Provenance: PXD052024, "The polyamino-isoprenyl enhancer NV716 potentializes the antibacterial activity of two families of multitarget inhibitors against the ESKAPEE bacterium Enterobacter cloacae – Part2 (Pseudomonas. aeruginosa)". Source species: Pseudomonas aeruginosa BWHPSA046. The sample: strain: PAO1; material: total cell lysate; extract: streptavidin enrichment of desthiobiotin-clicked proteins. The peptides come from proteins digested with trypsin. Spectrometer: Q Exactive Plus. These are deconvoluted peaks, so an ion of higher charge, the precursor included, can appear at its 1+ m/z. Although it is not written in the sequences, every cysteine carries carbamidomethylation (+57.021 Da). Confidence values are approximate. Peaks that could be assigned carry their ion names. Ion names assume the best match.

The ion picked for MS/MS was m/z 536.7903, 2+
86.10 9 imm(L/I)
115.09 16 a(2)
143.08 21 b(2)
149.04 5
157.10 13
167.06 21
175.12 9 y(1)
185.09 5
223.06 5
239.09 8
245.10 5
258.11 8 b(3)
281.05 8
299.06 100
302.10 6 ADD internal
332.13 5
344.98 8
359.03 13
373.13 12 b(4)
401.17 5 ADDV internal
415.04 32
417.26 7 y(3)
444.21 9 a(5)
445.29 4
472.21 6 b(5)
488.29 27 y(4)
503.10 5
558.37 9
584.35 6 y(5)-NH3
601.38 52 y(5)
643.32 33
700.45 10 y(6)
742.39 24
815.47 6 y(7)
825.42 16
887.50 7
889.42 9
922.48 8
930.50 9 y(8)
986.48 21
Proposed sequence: AADDVLAK[Carbamyl]AR
How sure: 90%
Runners-up: none in contention
Mods: carbamylation on K8; Chemical formula: C44H77N15O16; Precursor mass error: -1.1 ppm; Source protein: Universal stress protein (ALP65_03397, A0A069Q7U2); Neutral mass: 1071.566 Da